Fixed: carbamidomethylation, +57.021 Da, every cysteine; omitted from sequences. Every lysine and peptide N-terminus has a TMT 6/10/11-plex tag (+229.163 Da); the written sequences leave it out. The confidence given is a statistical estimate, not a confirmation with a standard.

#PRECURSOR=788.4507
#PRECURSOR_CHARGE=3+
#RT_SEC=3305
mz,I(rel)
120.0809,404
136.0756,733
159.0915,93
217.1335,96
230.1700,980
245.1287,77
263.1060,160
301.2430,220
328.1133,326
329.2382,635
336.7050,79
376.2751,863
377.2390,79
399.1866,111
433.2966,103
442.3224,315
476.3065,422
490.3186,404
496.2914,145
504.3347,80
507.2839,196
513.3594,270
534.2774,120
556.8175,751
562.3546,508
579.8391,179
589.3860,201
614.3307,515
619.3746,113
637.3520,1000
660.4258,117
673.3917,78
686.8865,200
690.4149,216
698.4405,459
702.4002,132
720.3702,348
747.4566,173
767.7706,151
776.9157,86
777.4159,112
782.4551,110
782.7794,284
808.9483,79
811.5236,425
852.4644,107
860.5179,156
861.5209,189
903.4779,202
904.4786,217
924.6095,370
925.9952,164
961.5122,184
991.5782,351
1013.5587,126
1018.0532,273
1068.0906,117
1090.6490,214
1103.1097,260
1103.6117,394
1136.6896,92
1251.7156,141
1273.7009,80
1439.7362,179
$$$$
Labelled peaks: 376.28: y1 +K, 490.32: y2 +N, 589.39: y3 +V, 660.43: y4 +A, 747.46: y5 +S, 991.58: y7 +PF, 496.29: y7(2+), 1090.65: y8 +V, 614.33: y9(2+) +D(+21.98), 1439.74: y11 +PD, 720.37: y11(2+), 776.92: y12(2+) +L, 926.00: y15(2+) +GQL, 961.51: y16(2+) +A, 1018.05: y17(2+) +I, 329.24: b1 +V, 442.32: b2 +I, 513.36: b3 +A, 698.44: b5 +GQ, 811.52: b6 +L, 924.61: b7 +L, 1136.69: b9 +PD, 1273.70: b10 +D(+21.98), 301.24: a1, 782.78: precursor-NH3(3+), 217.13: int(PF-CO), 245.13: int(PF), 120.08: imm(F), 230.17: intact tag, 777.42: y12(2+) 13C
ID: VIAGQLLPDDVPFSAVNK with a sodium ion in place of a proton (+21.982 Da) (unlocalised)
Conf.: fairly confident, 90%
Organism: Oceanidesulfovibrio marinus

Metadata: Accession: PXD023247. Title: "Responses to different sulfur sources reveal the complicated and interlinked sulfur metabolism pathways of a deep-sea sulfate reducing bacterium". The sample derives from Oceanidesulfovibrio marinus. Experimental condition: run type: fraction series; strain: CS1; material: cells. Cleaved with trypsin. MS instrument: Q Exactive Plus | fragmentation: HCD.